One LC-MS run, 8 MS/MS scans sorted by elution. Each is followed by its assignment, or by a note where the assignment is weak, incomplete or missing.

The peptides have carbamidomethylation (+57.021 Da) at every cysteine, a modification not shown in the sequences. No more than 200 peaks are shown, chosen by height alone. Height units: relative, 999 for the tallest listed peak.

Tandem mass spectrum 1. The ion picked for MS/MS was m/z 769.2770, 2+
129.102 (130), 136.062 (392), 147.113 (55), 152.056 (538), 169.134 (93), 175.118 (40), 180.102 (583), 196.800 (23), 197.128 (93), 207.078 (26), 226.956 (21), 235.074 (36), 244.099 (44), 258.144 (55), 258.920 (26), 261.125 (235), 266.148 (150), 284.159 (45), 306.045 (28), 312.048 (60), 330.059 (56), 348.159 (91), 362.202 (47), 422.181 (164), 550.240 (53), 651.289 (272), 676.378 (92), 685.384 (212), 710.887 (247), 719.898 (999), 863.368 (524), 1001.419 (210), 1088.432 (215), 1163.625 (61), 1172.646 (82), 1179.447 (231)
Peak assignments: 175.118 is y1 +R; 422.181 is y3 +CS; 550.240 is y4 +Q; 651.289 is y5 +T; 863.368 is y7 +PD; 261.125 is b2 +IM(ox); 348.159 is b3 +S; 1179.447 is y10-H3PO4; 197.128 is b2-CH4SO; 284.159 is b3-CH4SO
Ranking:
#1 IM(ox)SCS(ph)PDTQCSR [confident]
Elemental formula: C54H93N18O26PS3
Error: -0.9 ppm
Protein match: (E3-independent) E2 ubiquitin-conjugating enzyme (UBE2O, Q9C0C9)

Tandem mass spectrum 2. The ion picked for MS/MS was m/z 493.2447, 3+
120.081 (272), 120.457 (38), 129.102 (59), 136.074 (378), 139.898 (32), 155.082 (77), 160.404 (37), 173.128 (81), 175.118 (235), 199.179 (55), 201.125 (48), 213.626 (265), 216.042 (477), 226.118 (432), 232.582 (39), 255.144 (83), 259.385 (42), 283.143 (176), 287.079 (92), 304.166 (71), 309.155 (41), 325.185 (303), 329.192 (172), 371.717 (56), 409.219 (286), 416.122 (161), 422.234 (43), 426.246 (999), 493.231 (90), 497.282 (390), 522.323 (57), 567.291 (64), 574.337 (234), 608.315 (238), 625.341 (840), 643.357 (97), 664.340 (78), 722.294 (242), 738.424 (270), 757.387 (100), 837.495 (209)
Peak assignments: 175.118 is y1 +R; 329.192 is y3 +GP; 426.246 is y4 +P; 213.626 is y4++; 497.282 is y5 +A; 625.341 is y6 +Q; 738.424 is y7 +I; 837.495 is y8 +V; 416.122 is b3 +YAT(ph); 255.144 is y2-NH3; 409.219 is y4-NH3; 608.315 is y6-NH3; 722.294 is b6-H2O; 155.082 is internal-PG; 226.118 is internal-PQ; 325.185 is internal-PQV; 136.074 is Y immonium
Ranking:
#1 YAT(ph)PQVIQAPGPR [probable]
Elemental formula: C63H101N18O21P
Error: -0.2 ppm
Protein match: Activated CDC42 kinase 1 (TNK2, Q07912)

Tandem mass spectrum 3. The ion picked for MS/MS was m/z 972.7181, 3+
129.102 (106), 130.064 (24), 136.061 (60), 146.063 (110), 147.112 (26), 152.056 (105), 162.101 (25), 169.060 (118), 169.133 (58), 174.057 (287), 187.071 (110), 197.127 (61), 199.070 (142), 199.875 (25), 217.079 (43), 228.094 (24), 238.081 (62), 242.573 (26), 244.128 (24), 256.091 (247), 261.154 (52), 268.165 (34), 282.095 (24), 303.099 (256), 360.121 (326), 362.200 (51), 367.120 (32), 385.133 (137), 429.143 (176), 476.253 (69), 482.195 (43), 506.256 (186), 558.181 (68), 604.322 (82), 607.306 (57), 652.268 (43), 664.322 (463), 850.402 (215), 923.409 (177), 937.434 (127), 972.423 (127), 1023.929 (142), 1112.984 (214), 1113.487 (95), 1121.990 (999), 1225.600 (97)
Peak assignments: 147.112 is y1 +K; 261.154 is y2 +N; 362.200 is y3 +T; 506.256 is y5 +GS; 607.306 is y6 +T; 664.322 is y7 +G; 850.402 is y8 +W; 937.434 is y9 +S; 174.057 is b1 +(ac)-M; 303.099 is b2 +E; 360.121 is b3 +G; 129.102 is y1-H2O; 244.128 is y2-NH3; 1023.929 is y20-H3PO4++; 1121.990 is y22-H3PO4++; 429.143 is b4-H2O; 558.181 is b5-H2O; 146.063 is a1; 169.060 is internal-EG-H2O; 169.133 is internal-PV-CO; 187.071 is internal-EG; 197.127 is internal-PV; 199.070 is internal-SE-H2O; 217.079 is internal-SE; 268.165 is internal-PVA
Ranking:
#1 (ac)-MEGSEPVAAHQGEEAS(ph)CSSWGTGSTNK [likely]
#2 (ac)-MEGSEPVAAHQGEEASCS(ph)SWGTGSTNK [unlikely]
Positional isomers that this scan does not fully resolve.
Protein match: Ubiquitin-like modifier-activating enzyme 6 (UBA6, A0AVT1)

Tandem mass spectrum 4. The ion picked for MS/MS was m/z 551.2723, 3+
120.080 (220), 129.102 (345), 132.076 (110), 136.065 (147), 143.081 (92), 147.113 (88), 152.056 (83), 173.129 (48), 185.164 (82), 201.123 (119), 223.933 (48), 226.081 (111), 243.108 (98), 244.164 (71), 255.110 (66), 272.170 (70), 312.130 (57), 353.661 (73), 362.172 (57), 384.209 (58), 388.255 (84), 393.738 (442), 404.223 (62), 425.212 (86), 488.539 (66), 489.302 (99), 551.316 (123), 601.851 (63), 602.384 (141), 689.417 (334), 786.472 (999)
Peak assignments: 147.113 is y1 +K; 388.255 is y4 +AGL; 489.302 is y5 +T; 602.384 is y6 +L; 689.417 is y7 +S; 786.472 is y8 +P; 393.738 is y8++; 243.108 is b2 +NQ; 129.102 is y1-H2O; 226.081 is b2-NH3; 312.130 is b3-H3PO4; 425.212 is b4-H3PO4; 173.129 is internal-SL-CO; 201.123 is internal-SL
Ranking:
#1 NQS(ph)LGQSAPSLTAGLK [likely]
#2 NQSLGQS(ph)APSLTAGLK [unlikely]
Positional isomers that this scan does not fully resolve.
Protein match: Microtubule-associated serine/threonine-protein kinase 2 (MAST2, Q6P0Q8)

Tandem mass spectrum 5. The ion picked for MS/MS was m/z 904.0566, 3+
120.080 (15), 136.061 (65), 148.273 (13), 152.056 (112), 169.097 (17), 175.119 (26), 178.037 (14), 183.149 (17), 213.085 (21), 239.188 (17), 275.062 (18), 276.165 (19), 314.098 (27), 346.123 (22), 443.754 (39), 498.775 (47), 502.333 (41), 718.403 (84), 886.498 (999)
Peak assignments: 175.119 is y1 +R; 276.165 is y2 +T; 502.333 is y4 +LL; 718.403 is y6 +TD; 886.498 is y8 +PA; 443.754 is y8++; 498.775 is y9-H2O++; 314.098 is b3-H2O; 169.097 is internal-PA; 346.123 is internal-TED
Ranking:
#1 ESDMEHS(ph)PSATEDSLQPATDLLTR [unlikely]
#2 ESDMEHSPSATEDS(ph)LQPATDLLTR [unlikely]
#3 ESDMEHSPS(ph)ATEDSLQPATDLLTR [unlikely]
#4 ES(ph)DMEHSPSATEDSLQPATDLLTR [unlikely]
Positional isomers that this scan does not fully resolve.

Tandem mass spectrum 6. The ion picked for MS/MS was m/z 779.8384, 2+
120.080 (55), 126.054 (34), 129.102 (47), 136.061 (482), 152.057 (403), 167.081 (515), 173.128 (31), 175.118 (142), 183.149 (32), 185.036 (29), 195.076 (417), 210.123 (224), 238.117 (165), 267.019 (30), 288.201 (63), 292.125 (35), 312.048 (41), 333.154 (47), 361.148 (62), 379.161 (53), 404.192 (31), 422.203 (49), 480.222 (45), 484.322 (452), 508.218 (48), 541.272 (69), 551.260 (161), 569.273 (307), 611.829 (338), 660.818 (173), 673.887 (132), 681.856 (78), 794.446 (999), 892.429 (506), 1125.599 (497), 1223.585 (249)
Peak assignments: 175.118 is y1 +R; 288.201 is y2 +L; 484.322 is y4 +PV; 892.429 is y8; 1223.585 is y11 +PSF; 660.818 is y12++ +P; 794.446 is y8-H3PO4; 1125.599 is y11-H3PO4; 611.829 is y12-H3PO4++; 238.117 is b3-H3PO4; 422.203 is b5-H3PO4; 569.273 is b6-H3PO4; 120.080 is F immonium
Ranking:
#1 AS(ph)PPSFPSGS(ph)PVLR [probable]
#2 AS(ph)PPSFPS(ph)GSPVLR [unlikely]
Positional isomers that this scan does not fully resolve.
Elemental formula: C63H101N17O25P2
Error: -0.5 ppm
Protein match: Protein FAM117A (FAM117A, Q9C073)

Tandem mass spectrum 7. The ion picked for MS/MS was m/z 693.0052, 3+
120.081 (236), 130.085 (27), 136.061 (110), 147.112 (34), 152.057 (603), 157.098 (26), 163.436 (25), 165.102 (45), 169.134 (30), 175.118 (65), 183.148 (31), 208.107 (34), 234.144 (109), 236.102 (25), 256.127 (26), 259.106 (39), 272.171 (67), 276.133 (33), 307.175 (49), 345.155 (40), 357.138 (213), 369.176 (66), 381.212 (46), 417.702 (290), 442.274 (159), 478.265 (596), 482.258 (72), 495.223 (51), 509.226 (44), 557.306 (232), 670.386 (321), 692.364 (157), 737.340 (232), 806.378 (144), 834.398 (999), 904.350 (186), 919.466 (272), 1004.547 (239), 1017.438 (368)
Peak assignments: 147.112 is y1 +K; 234.144 is y2 +S; 381.212 is y3 +F; 478.265 is y4 +P; 737.340 is y7 +SGD; 369.176 is y7++; 834.398 is y8 +P; 417.702 is y8++; 904.350 is b9; 1017.438 is b10 +L; 509.226 is b10++; 130.085 is y1-NH3; 806.378 is b9-H3PO4; 919.466 is b10-H3PO4; 357.138 is internal-PSGD; 120.081 is F immonium
Ranking:
#1 GSVHS(ph)LDAGLLLPSGDPFSK [possible]
#2 GS(ph)VHSLDAGLLLPSGDPFSK [unlikely]
Positional isomers that this scan does not fully resolve.
Protein match: Rab GTPase-binding effector protein 1 (RABEP1, Q15276)

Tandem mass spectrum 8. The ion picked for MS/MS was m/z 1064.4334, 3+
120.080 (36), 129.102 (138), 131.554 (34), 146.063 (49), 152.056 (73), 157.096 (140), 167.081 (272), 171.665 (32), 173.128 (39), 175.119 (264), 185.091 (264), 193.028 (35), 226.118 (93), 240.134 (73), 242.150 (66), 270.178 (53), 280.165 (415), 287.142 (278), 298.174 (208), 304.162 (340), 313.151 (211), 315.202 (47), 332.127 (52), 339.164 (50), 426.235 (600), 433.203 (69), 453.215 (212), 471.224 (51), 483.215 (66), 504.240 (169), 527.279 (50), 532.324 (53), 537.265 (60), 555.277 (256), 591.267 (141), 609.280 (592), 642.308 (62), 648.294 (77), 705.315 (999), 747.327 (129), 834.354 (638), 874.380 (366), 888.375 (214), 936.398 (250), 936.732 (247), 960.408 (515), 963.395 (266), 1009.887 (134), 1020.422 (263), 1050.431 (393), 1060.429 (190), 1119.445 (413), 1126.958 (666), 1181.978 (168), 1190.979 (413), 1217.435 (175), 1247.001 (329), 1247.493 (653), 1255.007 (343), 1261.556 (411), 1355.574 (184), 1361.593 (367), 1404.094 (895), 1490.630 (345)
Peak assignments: 175.119 is y1 +R; 304.162 is y2 +E; 433.203 is y3 +E; 504.240 is y4 +A; 591.267 is y5 +S; 648.294 is y6 +G; 705.315 is y7 +G; 834.354 is y8 +E; 963.395 is y9 +E; 1050.431 is y10 +S; 1217.435 is y11 +S(ph); 287.142 is b2 +(ac)-ML; 471.224 is b4 +PS; 1119.445 is y11-H3PO4; 1490.630 is y14-H3PO4; 874.380 is y16-H3PO4++; 960.408 is y18-H3PO4++; 1126.958 is y21-H3PO4++; 1355.574 is y25-H3PO4++; 1404.094 is y26-H3PO4++; 453.215 is b4-H2O; 146.063 is a1; 157.096 is internal-PS-CO; 167.081 is internal-PS-H2O; 185.091 is internal-PS; 242.150 is internal-LQ; 280.165 is internal-LPS-H2O; 298.174 is internal-LPS; 426.235 is internal-PSLQ; 555.277 is internal-PSLQE; 642.308 is internal-PSLQES
Ranking:
#1 (ac)-MLPSLQESMDGDEKELES(ph)SEEGGSAEER [confident]
Elemental formula: C124H200N33O59PS2
Error: -1.9 ppm
Protein match: Protein Njmu-R1 (C17orf75, Q9HAS0)

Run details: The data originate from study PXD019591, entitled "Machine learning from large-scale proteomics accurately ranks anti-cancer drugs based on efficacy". Material from Homo sapiens was analysed. Proteomic and phosphoproteomic profiling of a panel of AML, esophageal and hepatocellular carcinoma cell lines, each grown in three independent cultures, to train a machine learning model that ranks anti-cancer drugs by efficacy. Runs are basal profiles without drug treatment. Urea lysis, trypsin digestion, Oasis HLB desalting, TiO2 phosphopeptide enrichment; LC-MS/MS on Dionex UltiMate 3000 with Q Exactive Plus, 60 min gradient, data-dependent HCD acquisition. Sample details: material: cancer cell line. The proteins had been digested by trypsin. The peptides were measured on Q Exactive Plus.